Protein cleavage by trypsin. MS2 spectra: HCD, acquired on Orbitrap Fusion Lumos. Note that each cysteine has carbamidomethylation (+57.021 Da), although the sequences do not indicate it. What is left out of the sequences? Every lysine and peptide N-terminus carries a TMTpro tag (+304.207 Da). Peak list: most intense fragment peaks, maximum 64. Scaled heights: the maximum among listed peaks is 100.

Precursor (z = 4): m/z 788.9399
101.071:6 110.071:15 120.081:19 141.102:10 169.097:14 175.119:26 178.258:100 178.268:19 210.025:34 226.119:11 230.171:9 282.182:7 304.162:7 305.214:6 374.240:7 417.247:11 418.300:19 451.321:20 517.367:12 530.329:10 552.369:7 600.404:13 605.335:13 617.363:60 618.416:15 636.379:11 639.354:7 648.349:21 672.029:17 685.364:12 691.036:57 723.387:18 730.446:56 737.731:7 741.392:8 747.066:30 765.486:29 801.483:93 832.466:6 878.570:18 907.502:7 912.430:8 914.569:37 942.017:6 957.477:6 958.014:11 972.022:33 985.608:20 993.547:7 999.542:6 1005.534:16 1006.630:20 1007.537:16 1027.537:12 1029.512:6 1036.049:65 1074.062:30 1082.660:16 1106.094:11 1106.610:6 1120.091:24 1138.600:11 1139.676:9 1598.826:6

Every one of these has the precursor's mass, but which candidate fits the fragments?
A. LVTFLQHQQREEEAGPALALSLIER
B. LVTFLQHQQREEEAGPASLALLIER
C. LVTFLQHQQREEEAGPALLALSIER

Candidate A, LVTFLQHQQREEEAGPALALSLIER. Matches (b and y ions) = 32 for A, 29 for B and 30 for C.

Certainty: firm, 99%
Peak annotations:
101.071 → imm Q
110.071 → imm H
120.081 → imm F
141.102 → PA-CO internal
169.097 → PA internal
175.119 → y1
226.119 → AGP internal
282.182 → PAL internal
304.162 → y2
305.214 → tag ion
417.247 → y3
418.300 → b1
517.367 → b2
530.329 → y4
600.404 → b3-H2O
605.335 → b12+++
617.363 → y5
618.416 → b3
636.379 → b8++
648.349 → b13+++
672.029 → b14+++
691.036 → b15+++
723.387 → b16+++
730.446 → y6
747.066 → b17+++
765.486 → b4
801.483 → y7
878.570 → b5
907.502 → b12++
914.569 → y8
972.022 → b13++
985.608 → y9
993.547 → b24+++
1005.534 → y18++
1006.630 → b6
1007.537 → b14++
1027.537 → b15-NH3++
1036.049 → b15++
1074.062 → y19++
1082.660 → y10
1120.091 → b17++
1139.676 → y11